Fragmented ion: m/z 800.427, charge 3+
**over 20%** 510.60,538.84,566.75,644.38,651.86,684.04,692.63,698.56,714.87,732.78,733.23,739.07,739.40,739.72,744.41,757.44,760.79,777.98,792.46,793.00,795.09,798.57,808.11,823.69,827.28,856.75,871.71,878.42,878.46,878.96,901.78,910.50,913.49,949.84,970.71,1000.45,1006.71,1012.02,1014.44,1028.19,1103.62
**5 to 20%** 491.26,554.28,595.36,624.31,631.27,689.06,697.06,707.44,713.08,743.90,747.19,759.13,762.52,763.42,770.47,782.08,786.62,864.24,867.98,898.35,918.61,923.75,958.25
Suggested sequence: [+42.0106]-AAPAKGENLSLVVHGPGDIRLEN
Estimated probability: 60%
Alternative assignments: other, probability 40%
Measured neutral mass: 2398.259 Da
Interpreted peaks: y21+++ isotope = 739.40, y21+++ = 739.07, b18++ isotope = 878.96, y5+ = 644.38, y14-H2O++ = 744.41, y8+ = 913.49, b18++ = 878.46, b10++ = 491.26, y10++ = 554.28, b15++ = 743.90

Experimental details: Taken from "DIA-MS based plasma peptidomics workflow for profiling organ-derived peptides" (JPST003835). Derived from Mus musculus. Recorded for this sample: material: liver; extract: endogenous peptide extract. The peptides were not produced by a protease digestion step. The instrument in this experiment was timsTOF HT.